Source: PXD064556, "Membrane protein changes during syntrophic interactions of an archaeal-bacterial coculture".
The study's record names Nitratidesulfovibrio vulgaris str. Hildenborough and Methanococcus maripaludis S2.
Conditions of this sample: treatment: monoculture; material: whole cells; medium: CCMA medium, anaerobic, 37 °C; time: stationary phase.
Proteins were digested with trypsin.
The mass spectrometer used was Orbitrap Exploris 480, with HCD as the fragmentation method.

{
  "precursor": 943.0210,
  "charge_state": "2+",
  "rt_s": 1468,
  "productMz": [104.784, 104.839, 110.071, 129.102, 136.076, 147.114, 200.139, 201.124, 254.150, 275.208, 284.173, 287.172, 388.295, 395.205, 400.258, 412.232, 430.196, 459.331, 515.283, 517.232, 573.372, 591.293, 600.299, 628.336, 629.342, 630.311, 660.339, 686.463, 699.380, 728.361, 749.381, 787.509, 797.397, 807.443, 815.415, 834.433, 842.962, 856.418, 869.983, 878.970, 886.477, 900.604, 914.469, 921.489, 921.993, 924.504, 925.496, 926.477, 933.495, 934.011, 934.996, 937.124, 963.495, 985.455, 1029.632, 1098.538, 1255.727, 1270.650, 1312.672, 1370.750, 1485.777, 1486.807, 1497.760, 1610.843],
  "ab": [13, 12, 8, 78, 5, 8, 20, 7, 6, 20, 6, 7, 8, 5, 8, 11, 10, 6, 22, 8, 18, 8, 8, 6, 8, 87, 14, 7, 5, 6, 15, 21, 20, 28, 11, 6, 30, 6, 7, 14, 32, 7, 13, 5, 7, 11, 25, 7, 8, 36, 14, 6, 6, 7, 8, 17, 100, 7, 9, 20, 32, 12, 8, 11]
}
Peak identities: 147.114 y1+ | 275.208 y2+ | 388.295 y3+ | 459.331 y4+ | 573.372 y5+ | 686.463 y6+ | 787.509 y7+ | 900.604 y8+ | 1029.632 y9+ | 1255.727 y11+ | 1370.750 y12+ | 1485.777 y13+ | 807.443 y14++ | 842.962 y15++ | 886.477 y16++ | 201.124 b2+ | 400.258 b4+ | 515.283 b5+ | 630.311 b6+ | 856.418 b8+ | 985.455 b9+ | 1098.538 b10+ | 600.299 b11++ | 1312.672 b12+ | 1497.760 b14+ | 749.381 b14++ | 1610.843 b15+ | 869.983 b16++ | 129.102 y1-H2O+ | 254.150 b3-H2O+ | 591.293 b11-H2O++ | 797.397 b15-NH3++ | 934.011 precursor-H2O++ | 200.139 internal AK | 287.172 internal SAK | 430.196 internal AKDD
Putative peptide: ISAKDDPEEITINALKK, 99%
Monoisotopic mass: 1884.0204 Da
Share of listed intensity explained: 74%
Bond coverage: 15 of 16
Protein match: Signal recognition particle receptor FtsY (ftsY, Q6LZE6)
Order taken from the database: P7-E8